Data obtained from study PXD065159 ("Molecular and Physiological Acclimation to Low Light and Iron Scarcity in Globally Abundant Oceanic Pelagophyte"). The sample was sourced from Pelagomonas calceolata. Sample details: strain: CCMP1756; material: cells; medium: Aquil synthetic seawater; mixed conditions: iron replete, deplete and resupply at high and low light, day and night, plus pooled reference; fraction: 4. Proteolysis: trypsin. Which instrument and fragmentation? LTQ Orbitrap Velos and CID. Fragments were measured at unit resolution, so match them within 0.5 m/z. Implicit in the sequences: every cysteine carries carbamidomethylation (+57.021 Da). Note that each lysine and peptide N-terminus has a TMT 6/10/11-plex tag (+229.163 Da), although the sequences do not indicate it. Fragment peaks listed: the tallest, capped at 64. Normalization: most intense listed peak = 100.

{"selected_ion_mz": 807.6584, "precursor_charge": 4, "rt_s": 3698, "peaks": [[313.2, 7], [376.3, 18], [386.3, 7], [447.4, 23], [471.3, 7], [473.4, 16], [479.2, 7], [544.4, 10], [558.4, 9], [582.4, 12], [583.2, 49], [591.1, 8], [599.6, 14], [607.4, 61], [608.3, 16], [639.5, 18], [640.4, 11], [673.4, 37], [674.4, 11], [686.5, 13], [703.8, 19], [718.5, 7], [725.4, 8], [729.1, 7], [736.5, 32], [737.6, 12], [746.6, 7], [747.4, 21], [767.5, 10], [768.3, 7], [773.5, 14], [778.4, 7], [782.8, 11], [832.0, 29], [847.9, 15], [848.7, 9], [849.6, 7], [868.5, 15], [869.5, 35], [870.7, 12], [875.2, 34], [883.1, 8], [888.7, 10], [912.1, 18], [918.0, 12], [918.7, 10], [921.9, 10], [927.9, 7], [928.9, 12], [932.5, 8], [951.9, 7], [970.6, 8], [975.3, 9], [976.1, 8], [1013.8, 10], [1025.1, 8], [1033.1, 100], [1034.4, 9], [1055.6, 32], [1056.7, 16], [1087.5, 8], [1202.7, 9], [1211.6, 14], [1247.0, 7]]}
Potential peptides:
- NAEEPVGEFSDEAMSQLKAECAK [99%]
Modified residues: only the fixed ones
Formula: C129[13C]12H226N31[15N]3O47S2
Precursor mass error: -1.5 ppm
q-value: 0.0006
Species: Pelagomonas calceolata
Residues whose order the peaks leave open: N1-E3, P5-V6, G7-E8, S10-E12, A13-M14, K18-A19
Interpreted peaks:
607.4  y3
583.2  y6++
673.4  b4
869.5  b6
736.5  y4
1055.6  b8
447.4  y2
639.5  y7++
376.3  y1
912.1  b15++
608.3  y3 iso1
1056.7  b8 iso1
868.5  b14++
847.9  y11++
737.6  y4 iso1
870.7  b6 iso1
674.4  b4 iso1
767.5  b12++
544.4  b3
1013.8  y14++
725.4  y15+++
718.5  y4-H2O
1247.0  b19++